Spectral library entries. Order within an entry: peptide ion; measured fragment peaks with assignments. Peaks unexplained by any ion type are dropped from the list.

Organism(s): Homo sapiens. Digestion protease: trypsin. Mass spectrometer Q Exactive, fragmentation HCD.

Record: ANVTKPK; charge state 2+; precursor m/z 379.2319
129.1025: 544 (y1-18)
130.0863: 66 (y1-17)
147.1129: 117 (y1)
158.0925: 82 (a2)
169.0611: 280 (b2-17)
186.0877: 792 (b2)
186.1236: 182 (int(NV-28))
201.1246: 30 (int(VT))
212.1395: 47 (int(TK-18))
214.1189: 48 (int(NV))
226.1554: 264 (y2-18)
230.1504: 167 (int(TK))
244.1660: 999 (y2)
257.1615: 24 (a3)
268.1302: 33 (b3-17)
285.1580: 30 (b3)
286.6922: 32 (y5^2)
335.2014: 64 (y6-17^2)
343.7128: 62 (y6^2)
354.2512: 51 (y3-18)
369.1768: 61 (b4-17)
370.7200: 115 (p-17^2)
372.2608: 197 (y3)
455.2978: 43 (y4-18)
473.3091: 556 (y4)
554.3667: 47 (y5-18)
572.3780: 438 (y5)
669.3940: 116 (y6-17)
686.4229: 85 (y6)
Probability correct: 99%

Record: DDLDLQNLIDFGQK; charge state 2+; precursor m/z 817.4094
120.0807: 188 (imm F)
129.1020: 158 (y1-18)
130.0862: 92 (y1-17)
147.1129: 173 (y1)
201.1237: 354 (int(DL-28))
203.0658: 291 (a2)
228.1338: 89 (int(NL))
229.1188: 435 (int(DL))
231.0611: 731 (b2)
235.1078: 90 (int(DF-28))
242.1498: 182 (int(LQ))
243.1091: 114 (int(QN))
257.1610: 75 (y2-18)
258.1443: 150 (y2-17)
263.1028: 124 (int(DF))
275.1701: 88 (y2)
316.1516: 135 (a3)
326.1348: 137 (b3-18)
332.1932: 595 (y3)
333.1560: 100 (int(FGQ))
341.2167: 84 (int(NLI))
344.1451: 578 (b3)
356.1939: 124 (int(LQN))
357.1761: 104 (int(DLQ))
441.1595: 215 (b4-18)
456.2470: 77 (int(NLID))
459.1724: 883 (b4)
469.2755: 75 (int(LQNL))
479.2617: 999 (y4)
544.2612: 88 (a5)
572.2567: 185 (b5)
594.2883: 927 (y5)
707.3723: 609 (y6)
820.4495: 243 (y7)
934.4961: 756 (y8)
1044.5385: 81 (y9-18)
1045.5336: 400 (y9-17)
1062.5619: 307 (y9)
1175.6436: 149 (y10)
1290.6779: 164 (y11)
Probability correct: 99%

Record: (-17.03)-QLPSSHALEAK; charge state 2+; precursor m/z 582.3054
129.1019: 439 (y1-18)
130.0860: 271 (y1-17)
147.1122: 337 (y1)
157.0966: 156 (int(PS-28))
185.0919: 137 (int(PS))
185.1276: 69 (int(AL))
197.1279: 321 (a2)
200.1392: 161 (y2-18)
201.1231: 67 (y2-17)
215.1383: 74 (int(LE-28))
218.1494: 693 (y2)
225.1218: 65 (b2)
243.1331: 67 (int(LE))
329.1813: 142 (y3-18)
378.2052: 132 (y7^2)
421.7219: 86 (y8^2)
460.2757: 125 (y4)
461.2398: 80 (y9-18^2)
470.2471: 999 (y9^2)
480.2217: 129 (int(PSSHA))
531.3140: 274 (y5)
593.3016: 69 (int(PSSHAL))
605.3016: 97 (a6)
615.2894: 87 (b6-18)
633.2997: 229 (b6)
668.3704: 256 (y6)
704.3328: 390 (b7)
755.4044: 243 (y7)
817.4154: 198 (b8)
842.4304: 362 (y8)
939.4879: 204 (y9)
946.4572: 303 (b9)
Probability correct: 99%